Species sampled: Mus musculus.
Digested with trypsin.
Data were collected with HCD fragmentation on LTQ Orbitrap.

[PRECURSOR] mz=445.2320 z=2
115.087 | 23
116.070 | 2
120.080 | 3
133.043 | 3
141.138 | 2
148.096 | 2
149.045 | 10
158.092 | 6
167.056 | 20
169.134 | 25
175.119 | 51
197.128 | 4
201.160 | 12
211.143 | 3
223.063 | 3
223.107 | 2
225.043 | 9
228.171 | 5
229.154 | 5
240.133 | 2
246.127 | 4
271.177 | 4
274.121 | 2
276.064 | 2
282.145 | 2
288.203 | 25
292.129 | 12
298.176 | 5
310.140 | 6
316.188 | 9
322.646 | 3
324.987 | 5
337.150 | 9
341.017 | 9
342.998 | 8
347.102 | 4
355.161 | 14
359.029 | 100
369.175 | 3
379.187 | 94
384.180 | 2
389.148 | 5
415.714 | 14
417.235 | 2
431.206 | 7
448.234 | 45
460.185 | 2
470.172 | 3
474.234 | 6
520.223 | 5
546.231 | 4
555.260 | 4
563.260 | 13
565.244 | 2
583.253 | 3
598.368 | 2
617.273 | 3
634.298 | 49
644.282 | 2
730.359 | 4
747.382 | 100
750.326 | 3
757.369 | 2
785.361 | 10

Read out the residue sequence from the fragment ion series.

Since the precursor at m/z 445.2320 has charge 2+, its neutral mass is 888.449 Da.

y ladder from the C-terminus, baseline water + proton = 19.018:
y1 175.119: +156.101 = R
y2 288.203: +113.084 = L/I
y3 448.234: +160.031 = C(+57.02)
y4 563.260: +115.026 = D
y5 634.298: +71.038 = A
y6 747.382: +113.084 = L/I
From: last y ion; to: whole peptide (MH+); difference: 142.07 = a gap consistent with A + A

Result: <gap 142.07>LADC[+57.0215]LR, incomplete where a mass is shown. Mass does not tell L from I, so L stands for either.

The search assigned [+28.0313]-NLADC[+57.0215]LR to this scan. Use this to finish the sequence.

- [+28.0313]-N: calculated 142.074, observed 142.07
Its calculated mass is 888.449 Da, and the precursor gives 888.449.

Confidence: fairly high, 90%
Matched peaks: 747.382: y6 | 175.119: y1 | 634.298: y5 | 448.234: y3 | 288.203: y2 | 115.087: a1 | 563.260: y4 | 431.206: y3-NH3 | 158.092: y1-NH3 | 389.148: DC[+57.0215]L internal | 228.171: a2 | 347.102: ADC[+57.0215] internal | 271.177: y2-NH3 | 730.359: y6-NH3 | 246.127: C[+57.0215]L-CO internal | 546.231: y4-NH3 | 133.043: immonium C(cam) | 617.273: y5-NH3 | 460.185: LADC[+57.0215] internal | 276.064: DC[+57.0215] internal | 274.121: C[+57.0215]L internal